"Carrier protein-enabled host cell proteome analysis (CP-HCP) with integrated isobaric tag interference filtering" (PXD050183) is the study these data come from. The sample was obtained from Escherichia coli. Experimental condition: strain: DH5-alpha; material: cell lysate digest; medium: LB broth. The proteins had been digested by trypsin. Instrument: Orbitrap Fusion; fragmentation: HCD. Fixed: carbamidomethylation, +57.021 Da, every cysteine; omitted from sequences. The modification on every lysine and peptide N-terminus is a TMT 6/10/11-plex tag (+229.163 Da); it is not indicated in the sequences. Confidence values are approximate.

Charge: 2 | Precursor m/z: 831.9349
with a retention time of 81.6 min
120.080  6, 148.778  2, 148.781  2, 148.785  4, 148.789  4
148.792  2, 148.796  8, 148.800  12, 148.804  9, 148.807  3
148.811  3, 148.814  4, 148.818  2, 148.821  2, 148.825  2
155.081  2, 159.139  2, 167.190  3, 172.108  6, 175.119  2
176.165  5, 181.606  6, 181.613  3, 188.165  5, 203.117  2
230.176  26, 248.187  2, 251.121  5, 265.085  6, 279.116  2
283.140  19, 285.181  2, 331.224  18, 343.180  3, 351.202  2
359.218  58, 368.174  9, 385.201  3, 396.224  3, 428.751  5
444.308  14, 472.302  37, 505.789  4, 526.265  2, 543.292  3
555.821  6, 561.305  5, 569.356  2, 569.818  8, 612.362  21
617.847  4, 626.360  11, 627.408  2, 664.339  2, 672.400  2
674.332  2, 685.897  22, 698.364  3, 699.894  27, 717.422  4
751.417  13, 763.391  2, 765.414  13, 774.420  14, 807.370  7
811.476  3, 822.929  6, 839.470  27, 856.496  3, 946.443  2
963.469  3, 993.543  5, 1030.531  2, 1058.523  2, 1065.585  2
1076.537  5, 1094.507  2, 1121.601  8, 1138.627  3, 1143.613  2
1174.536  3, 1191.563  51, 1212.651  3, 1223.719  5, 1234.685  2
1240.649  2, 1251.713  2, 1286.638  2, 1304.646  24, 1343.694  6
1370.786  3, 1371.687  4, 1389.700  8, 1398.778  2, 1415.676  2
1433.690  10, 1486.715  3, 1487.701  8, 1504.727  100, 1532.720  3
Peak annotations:
y_2: 265.09
y_7: 807.37
y_8: 963.47
y_9: 1094.51
y_10: 1191.56
y_11: 1304.65
b_1: 359.22
b_2: 472.30
b_3: 569.36
b_5: 856.50
b_7(2+): 505.79
b_8: 1138.63
b_8(2+): 569.82
b_9: 1251.71
b_9(2+): 626.36
b_10: 1398.78
b_10(2+): 699.89
b_11(2+): 765.41
y_8-17: 946.44
y_10-17: 1174.54
y_11-18: 1286.64
b_5-17: 839.47
b_7-17: 993.54
b_8-17: 1121.60
b_8-17(2+): 561.31
b_9-17: 1234.69
b_9-17(2+): 617.85
a_1: 331.22
a_2: 444.31
a_9: 1223.72
a_10: 1370.79
prec-18(2+): 822.93
PG internal: 155.08
FM-28 internal: 251.12
FM internal: 279.12
PGQ internal: 283.14
PMR internal: 385.20
PGQL internal: 396.22
PGQLF internal: 543.29
PGQLFM internal: 674.33
imm(F): 120.08
Proposed peptide: EIPMRPGQLFMD - 0.99
Modifications: only the fixed ones | Elemental formula: C71[13C]4H120N17[15N]O20S2 | Specificity: one end was not made by the enzyme | Residues whose order the peaks leave open: P6-G7